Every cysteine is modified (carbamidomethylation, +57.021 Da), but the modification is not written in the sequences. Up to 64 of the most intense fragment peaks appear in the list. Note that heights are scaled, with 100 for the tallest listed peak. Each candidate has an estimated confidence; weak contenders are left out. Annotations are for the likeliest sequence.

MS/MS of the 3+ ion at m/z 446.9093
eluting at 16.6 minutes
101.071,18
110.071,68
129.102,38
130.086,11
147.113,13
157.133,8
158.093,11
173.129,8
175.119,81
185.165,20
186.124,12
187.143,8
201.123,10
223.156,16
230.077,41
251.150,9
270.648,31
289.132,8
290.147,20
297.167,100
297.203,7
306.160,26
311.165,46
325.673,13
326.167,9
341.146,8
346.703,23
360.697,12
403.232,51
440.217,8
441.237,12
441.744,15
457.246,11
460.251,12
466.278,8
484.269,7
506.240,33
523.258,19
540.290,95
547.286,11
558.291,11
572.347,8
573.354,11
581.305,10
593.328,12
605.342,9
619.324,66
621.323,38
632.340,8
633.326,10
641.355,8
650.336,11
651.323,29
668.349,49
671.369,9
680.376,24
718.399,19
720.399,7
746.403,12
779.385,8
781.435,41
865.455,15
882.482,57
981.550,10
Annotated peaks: 175.12 (y1+); 290.15 (y2+); 403.23 (y3+); 540.29 (y4+); 270.65 (y4++); 668.35 (y5+); 781.44 (y6+); 882.48 (y7+); 441.74 (y7++); 981.55 (y8+); 457.25 (b4+); 558.29 (b5+); 671.37 (b6+); 158.09 (y1-NH3+); 523.26 (y4-NH3+); 650.34 (y5-H2O+); 651.32 (y5-NH3+); 325.67 (y5-H2O++); 326.17 (y5-NH3++); 865.46 (y7-NH3+); 341.15 (b3-NH3+); 440.22 (b4-NH3+); 441.24 (parent-NH3+++); 173.13 (VT-CO internal); 201.12 (VT internal); 223.16 (HI-CO internal); 230.08 (DN internal); 251.15 (HI internal); 101.07 (immonium Q); 110.07 (immonium H)
Candidate peptides:
1. KDNVTLQHIDR [0.99]
Modifications: none
Elemental formula: C56H95N19O19
Calculated mass: 1337.7052 Da
Precursor mass error: +0.7 ppm
Share of listed intensity explained: 55%
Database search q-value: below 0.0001
Protein's organism: Toxoplasma gondii
Precursor neutral mass: 1337.706 Da

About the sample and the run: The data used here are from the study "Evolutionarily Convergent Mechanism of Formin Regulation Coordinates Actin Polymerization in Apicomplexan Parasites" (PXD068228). The biological material was derived from Toxoplasma gondii ME49. Sample conditions: strain: ME49; extract: in-gel tryptic digest. Proteins were cut into peptides with trypsin. What were the spectra measured on? Orbitrap Eclipse.